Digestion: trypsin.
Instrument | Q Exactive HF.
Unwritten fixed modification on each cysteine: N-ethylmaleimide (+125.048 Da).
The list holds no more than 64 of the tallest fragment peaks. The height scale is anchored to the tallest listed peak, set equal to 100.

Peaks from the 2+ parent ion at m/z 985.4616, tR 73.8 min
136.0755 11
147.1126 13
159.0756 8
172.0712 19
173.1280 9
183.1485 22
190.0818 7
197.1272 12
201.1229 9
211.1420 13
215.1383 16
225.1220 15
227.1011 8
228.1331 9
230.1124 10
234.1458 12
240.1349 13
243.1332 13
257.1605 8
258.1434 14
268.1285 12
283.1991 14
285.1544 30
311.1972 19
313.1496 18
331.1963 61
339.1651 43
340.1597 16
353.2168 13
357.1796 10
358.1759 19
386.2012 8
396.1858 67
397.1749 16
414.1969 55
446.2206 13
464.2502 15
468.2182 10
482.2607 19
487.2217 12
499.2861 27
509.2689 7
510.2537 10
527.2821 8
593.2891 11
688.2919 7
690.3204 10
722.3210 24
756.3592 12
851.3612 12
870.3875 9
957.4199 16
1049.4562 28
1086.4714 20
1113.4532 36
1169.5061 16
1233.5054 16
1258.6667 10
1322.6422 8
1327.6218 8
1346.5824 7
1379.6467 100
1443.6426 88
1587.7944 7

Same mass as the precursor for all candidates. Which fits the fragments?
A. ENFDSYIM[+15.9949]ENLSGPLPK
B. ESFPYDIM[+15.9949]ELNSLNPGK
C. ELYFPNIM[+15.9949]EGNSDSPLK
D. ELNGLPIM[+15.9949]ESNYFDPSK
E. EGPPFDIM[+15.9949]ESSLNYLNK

D
The number of matched b and y ions is 1 for A, 1 for B, 2 for C, 17 for D and 2 for E.

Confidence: 0.99
Annotated peaks: imm Y (136.0755); y1 (147.1126); int(NG) (172.0712); int(LP-CO) (183.1485); int(LP) (211.1420); a2 (215.1383); b2-H2O (225.1220); int(LN) (228.1331); y2 (234.1458); b2 (243.1332); int(LNG) (285.1544); y3 (331.1963); b3-H2O (339.1651); b3 (357.1796); int(PIM[+15.9949]) (358.1759); a4 (386.2012); b4-H2O (396.1858); b4-NH3 (397.1749); b4 (414.1969); y4 (446.2206); int(PIM[+15.9949]E) (487.2217); a5 (499.2861); b5-H2O (509.2689); b5-NH3 (510.2537); b5 (527.2821); y5 (593.2891); int(PIM[+15.9949]ESN) (688.2919); y12-CH4SO++ (690.3204); y12++ (722.3210); y6 (756.3592); y7 (870.3875); y8 (957.4199); y9 (1086.4714); y10-CH4SO (1169.5061); y10 (1233.5054); y11 (1346.5824); y12-CH4SO (1379.6467); y12 (1443.6426)